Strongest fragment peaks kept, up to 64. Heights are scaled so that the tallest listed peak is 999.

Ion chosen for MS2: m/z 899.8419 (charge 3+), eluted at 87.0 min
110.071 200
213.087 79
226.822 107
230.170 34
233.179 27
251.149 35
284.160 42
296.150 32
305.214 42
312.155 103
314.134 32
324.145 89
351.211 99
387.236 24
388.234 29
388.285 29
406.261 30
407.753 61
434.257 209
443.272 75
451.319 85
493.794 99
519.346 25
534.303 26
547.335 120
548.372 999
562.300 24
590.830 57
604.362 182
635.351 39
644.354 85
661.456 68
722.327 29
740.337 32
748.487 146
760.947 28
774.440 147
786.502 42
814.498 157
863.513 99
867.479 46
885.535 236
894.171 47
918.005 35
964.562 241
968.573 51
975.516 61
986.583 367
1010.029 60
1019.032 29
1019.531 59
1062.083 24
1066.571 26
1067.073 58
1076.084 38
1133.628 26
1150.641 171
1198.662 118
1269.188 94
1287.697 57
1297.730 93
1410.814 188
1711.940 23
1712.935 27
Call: [TMTpro]-EIGPLATPDVLHWTDSLPK[TMTpro] [99%]
Precursor error: +0.2 ppm; Bonds covered: 16 of 18; Measured neutral mass: 2696.504 Da; Residues the ladder does not order: P4-L5, P8-D9
Annotation: 451.319: y(1), 548.372: y(2), 661.456: y(3), 748.487: y(4), 863.513: y(5), 964.562: y(6), 1150.641: y(7), 1287.697: y(8), 644.354: y(8)++, 1711.940: y(12), 1076.084: y(17)++, 434.257: b(1), 547.335: b(2), 604.362: b(3), 814.498: b(5), 885.535: b(6), 986.583: b(7), 1198.662: b(9), 1297.730: b(10), 1410.814: b(11), 774.440: b(12)++, 867.479: b(13)++, 918.005: b(14)++, 975.516: b(15)++, 1019.032: b(16)++, 635.351: y(8)-H2O++, 968.573: b(7)-H2O, 1010.029: b(16)-H2O++, 1066.571: b(17)-H2O++, 406.261: a(1), 519.346: a(2), 786.502: a(5), 894.171: precursor-NH3+++, 213.087: internal PD, 251.149: internal LH, 296.150: internal HW-CO, 312.155: internal PDV, 314.134: internal TPD, 324.145: internal HW, 562.300: internal PDVLH, 110.071: imm H, 305.214: tag ion, 1019.531: b(16)++ 13C, 1067.073: b(17)-H2O++ 13C, 1712.935: y(12) 13C

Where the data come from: The protease here was trypsin. Data acquired on Orbitrap Fusion Lumos.